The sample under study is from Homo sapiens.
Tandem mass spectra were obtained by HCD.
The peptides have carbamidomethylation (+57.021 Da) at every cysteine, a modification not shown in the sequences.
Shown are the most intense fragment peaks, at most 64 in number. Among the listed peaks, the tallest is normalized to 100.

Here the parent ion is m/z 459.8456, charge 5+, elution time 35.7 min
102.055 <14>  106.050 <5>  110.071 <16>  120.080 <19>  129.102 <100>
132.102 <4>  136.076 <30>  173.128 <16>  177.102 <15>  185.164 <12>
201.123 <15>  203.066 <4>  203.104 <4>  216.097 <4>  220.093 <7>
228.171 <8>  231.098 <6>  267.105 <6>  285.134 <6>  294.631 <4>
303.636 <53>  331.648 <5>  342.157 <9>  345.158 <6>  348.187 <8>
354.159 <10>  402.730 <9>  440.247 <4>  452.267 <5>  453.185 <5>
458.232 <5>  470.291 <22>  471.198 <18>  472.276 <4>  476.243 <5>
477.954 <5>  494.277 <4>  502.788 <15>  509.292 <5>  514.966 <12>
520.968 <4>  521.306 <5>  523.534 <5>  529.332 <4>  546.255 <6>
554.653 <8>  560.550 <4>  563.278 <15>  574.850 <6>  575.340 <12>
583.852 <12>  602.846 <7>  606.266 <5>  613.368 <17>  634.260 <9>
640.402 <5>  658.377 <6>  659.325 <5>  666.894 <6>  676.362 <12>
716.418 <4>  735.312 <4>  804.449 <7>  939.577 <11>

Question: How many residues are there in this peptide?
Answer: The peptide has 20 residues.

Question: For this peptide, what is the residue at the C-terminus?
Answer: Serine, written S.

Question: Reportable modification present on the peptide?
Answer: No modification to report.

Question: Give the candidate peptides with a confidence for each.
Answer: GFHEYTEVKTVTVKISQKNS (prob. 0.99)

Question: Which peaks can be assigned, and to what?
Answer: 136.076 = imm Y, 120.080 = imm F, 471.198 = b4, 173.128 = int. TV-CO, 110.071 = imm H, 177.102 = a2, 563.278 = y5, 201.123 = int. TV, 502.788 = y9^2, 102.055 = imm E, 676.362 = y6, 342.157 = b3, 402.730 = y7^2, 634.260 = b5, 228.171 = int. VK, 348.187 = y3, 554.653 = y15^3, 602.846 = y11^2, 220.093 = y2, 804.449 = y7, 285.134 = int. FH, 666.894 = y12^2, 231.098 = int. TE, 546.255 = b9^2, 658.377 = y12-NH3^2, 477.954 = y13^3, 521.306 = y14^3+i, 106.050 = y1, 453.185 = b4-H2O, 476.243 = y4, 452.267 = y8^2, 606.266 = a5, 659.325 = y6-NH3, 458.232 = y4-H2O, 494.277 = y9-NH3^2, 520.968 = y14^3, 735.312 = b6, 216.097 = int. SQ, 203.066 = y2-NH3, 203.104 = int. TE-CO, 716.418 = y13^2

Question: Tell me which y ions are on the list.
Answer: y1, y2, y3, y4, y5, y6, y7, y8, y9, y11, y12, y13, y14 and y15.

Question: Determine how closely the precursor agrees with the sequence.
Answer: Using the theoretical m/z of 459.8454, one obtains an error of +0.4 ppm.

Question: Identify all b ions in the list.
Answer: b3, b4, b5, b6 and b9.

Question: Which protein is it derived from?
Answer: Aldehyde dehydrogenase 1A1 (ALDH1A1, P00352), residues 482 to 501.